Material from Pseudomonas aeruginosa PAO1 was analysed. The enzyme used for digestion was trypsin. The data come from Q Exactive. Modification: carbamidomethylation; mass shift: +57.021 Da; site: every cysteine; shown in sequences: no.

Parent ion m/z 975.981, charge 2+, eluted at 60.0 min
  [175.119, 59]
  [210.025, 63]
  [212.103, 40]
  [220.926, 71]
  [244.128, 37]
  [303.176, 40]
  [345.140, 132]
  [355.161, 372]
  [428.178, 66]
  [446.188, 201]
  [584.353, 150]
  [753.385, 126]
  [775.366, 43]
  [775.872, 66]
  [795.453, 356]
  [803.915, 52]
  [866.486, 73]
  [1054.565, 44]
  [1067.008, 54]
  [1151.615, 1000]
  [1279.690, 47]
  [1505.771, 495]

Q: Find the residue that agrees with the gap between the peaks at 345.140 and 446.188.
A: The distance between the peaks is 101.048, which fits the residue mass of threonine (T), 101.048.

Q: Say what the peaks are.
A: y1 +R 175.119, y2 +Q 303.176, y5 +PAL 584.353, y7 +PN 795.453, y8 +A 866.486, y10 +ST 1054.565, y11 +P 1151.615, y12 +Q 1279.690, y14 +PE 1505.771, y14^2 753.385, y15^2 +T 803.915, b3 +SEQ 345.140, b4 +T 446.188, b4-H2O 428.178, internal PN 212.103, internal PEQ 355.161

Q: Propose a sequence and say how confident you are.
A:
1) SEQTPEQPSTAPNPALQR 99%

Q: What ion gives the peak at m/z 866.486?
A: Ion: y8. m/z: 866.486. Corresponds to the last 8 residues (APNPALQR), charge 1+.

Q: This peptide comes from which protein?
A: AAA+ ATPase domain-containing protein (PA4322, Q9HW79), residues 2 to 19.